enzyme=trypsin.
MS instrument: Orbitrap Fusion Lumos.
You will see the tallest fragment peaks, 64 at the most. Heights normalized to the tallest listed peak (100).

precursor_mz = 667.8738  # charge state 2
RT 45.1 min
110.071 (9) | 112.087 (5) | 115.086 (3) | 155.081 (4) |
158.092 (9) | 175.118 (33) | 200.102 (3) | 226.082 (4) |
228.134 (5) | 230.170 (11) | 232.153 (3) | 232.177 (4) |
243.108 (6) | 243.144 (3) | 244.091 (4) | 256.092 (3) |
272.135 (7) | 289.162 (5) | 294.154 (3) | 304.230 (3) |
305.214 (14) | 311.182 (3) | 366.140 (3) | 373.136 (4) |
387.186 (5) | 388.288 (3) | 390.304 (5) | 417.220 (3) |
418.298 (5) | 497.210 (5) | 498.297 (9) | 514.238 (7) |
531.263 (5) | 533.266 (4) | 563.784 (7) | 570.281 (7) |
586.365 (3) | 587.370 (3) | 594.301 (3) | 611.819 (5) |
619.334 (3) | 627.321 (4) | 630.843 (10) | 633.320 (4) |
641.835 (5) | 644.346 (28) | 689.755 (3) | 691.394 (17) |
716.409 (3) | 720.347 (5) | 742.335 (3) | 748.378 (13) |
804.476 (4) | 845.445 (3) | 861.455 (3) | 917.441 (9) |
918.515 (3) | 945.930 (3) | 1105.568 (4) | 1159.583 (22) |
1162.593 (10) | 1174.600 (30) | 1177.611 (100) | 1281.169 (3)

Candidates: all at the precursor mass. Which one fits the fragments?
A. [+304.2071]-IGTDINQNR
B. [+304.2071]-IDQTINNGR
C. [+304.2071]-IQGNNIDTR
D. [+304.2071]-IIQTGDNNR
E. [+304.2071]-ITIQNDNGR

Result: A, [+304.2071]-IGTDINQNR.

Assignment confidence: very strong, 99%
Fragment ions: 175.118 -> y1, 644.346 -> y5, 691.394 -> b4, 305.214 -> cleaved tag, 917.441 -> y8, 158.092 -> y1-17, 272.135 -> y2-17, 514.238 -> y4-17, 418.298 -> b1, 112.087 -> R-17 immonium, 289.162 -> y2, 390.304 -> a1, 387.186 -> int. GTDI, 531.263 -> y4, 627.321 -> y5-17, 804.476 -> b5, 918.515 -> b6, 417.220 -> y3